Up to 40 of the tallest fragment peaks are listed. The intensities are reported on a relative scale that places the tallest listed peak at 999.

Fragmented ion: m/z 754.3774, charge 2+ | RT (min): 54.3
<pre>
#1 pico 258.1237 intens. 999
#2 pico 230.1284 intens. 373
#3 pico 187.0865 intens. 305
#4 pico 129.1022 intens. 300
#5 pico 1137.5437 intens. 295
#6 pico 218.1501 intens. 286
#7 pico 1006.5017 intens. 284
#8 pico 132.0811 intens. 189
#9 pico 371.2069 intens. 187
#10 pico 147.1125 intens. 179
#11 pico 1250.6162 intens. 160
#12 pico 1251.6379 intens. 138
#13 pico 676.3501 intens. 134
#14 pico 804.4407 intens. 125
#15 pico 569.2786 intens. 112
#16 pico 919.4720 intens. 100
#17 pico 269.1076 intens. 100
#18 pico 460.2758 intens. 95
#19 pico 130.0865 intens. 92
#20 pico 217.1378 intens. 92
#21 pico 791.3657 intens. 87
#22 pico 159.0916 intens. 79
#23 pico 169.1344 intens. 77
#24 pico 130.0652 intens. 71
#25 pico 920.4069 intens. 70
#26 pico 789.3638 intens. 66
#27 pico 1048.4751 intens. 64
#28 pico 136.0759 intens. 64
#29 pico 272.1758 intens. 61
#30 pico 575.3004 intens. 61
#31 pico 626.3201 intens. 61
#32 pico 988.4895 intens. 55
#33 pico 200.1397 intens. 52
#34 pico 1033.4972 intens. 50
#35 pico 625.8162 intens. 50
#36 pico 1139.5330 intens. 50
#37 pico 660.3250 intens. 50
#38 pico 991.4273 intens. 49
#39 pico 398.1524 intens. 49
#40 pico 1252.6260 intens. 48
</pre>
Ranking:
  AWLMSDKTDLEAK (prob. 99%)
PTMs: none
Formula: C66H106N16O22S
Monoisotopic mass: 1506.7388 Da
Precursor mass error: +0.9 ppm
Bonds covered: 10 of 12
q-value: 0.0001
Precursor neutral mass: 1506.740 Da
Stretches of unproven order: A1-W2, L10-E11
Assigned peaks: 147.1125: y1, 218.1501: y2, 460.2758: y4, 575.3004: y5, 676.3501: y6, 804.4407: y7, 919.4720: y8, 1006.5017: y9, 1137.5437: y10, 569.2786: y10^2, 1250.6162: y11, 625.8162: y11^2, 258.1237: b2, 371.2069: b3, 1048.4751: b9, 129.1022: y1-H2O, 130.0865: y1-NH3, 200.1397: y2-H2O, 988.4895: y9-H2O, 230.1284: a2, 159.0916: W immonium, 626.3201: y11^2 isotope

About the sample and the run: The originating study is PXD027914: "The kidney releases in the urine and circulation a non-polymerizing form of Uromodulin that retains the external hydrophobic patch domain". In terms of species, the sample is from Homo sapiens. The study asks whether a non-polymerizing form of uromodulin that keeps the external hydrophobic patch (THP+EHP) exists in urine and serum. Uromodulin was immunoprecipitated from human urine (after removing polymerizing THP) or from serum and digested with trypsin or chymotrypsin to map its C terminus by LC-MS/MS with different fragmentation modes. Sample conditions: material: urine; method: Orbitrap Exploris 480, FAIMS 3 compensation voltages, 180 min gradient. Cleaved with trypsin. Fragmentation mode: HCD.